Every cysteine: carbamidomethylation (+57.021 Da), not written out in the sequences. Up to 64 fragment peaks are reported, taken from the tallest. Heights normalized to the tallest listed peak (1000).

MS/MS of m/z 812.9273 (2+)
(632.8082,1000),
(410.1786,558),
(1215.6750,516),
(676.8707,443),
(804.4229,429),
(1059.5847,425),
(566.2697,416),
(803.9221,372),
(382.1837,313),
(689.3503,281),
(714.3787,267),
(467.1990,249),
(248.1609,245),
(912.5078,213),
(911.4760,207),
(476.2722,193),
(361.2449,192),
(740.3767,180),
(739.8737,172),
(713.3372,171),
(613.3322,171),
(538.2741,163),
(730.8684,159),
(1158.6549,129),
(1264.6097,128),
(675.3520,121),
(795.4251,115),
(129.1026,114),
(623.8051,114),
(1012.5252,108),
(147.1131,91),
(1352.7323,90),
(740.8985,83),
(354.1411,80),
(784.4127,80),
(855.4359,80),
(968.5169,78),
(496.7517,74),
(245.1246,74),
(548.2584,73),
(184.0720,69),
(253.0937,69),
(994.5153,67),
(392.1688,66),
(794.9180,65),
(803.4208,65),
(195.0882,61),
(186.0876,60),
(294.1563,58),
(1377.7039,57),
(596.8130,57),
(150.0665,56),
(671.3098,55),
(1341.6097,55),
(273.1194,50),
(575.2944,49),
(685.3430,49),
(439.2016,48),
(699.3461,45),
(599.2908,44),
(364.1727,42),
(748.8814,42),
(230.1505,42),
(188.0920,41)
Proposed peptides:
#1 GSGAHGVFVVTHDITK: very strong
Chemical formula: C72H113N21O22
Theoretical neutral mass: 1623.8369 Da
Cleavages seen: 13 of 15
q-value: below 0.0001
Order not fixed by the main ion series: G3-A4
Labelled peaks: 129.1026: y1-H2O; 147.1131: y1; 184.0720: b3-H2O; 195.0882: internal HG; 230.1505: y2-H2O; 245.1246: a4; 248.1609: y2; 253.0937: internal HD; 273.1194: b4; 294.1563: internal HGV; 354.1411: internal THD; 361.2449: y3; 382.1837: a5; 392.1688: b5-H2O; 410.1786: b5; 439.2016: a6; 467.1990: b6; 476.2722: y4; 538.2741: a7; 548.2584: b7-H2O; 566.2697: b7; 575.2944: b12^2+; 613.3322: y5; 623.8051: b13-H2O^2+; 632.8082: b13^2+; 676.8707: y12^2+; 685.3430: a8; 689.3503: b14^2+; 713.3372: b8; 714.3787: y6; 730.8684: b15-H2O^2+; 739.8737: b15^2+; 740.3767: b15^2+ iso1; 740.8985: y14^2+; 784.4127: y15^2+; 803.9221: prec-H2O^2+; 804.4229: prec-H2O^2+ iso1; 911.4760: b10; 912.5078: y8; 994.5153: b11-H2O; 1012.5252: b11; 1059.5847: y9; 1158.6549: y10; 1215.6750: y11; 1264.6097: b13; 1352.7323: y12; 1377.7039: b14

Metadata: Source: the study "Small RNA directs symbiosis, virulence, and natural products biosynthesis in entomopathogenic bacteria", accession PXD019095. Origin (species): Photorhabdus laumondii. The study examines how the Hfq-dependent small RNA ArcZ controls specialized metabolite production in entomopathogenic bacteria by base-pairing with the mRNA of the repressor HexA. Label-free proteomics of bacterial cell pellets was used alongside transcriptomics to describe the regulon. Cleaved with trypsin. Data were collected on Q Exactive.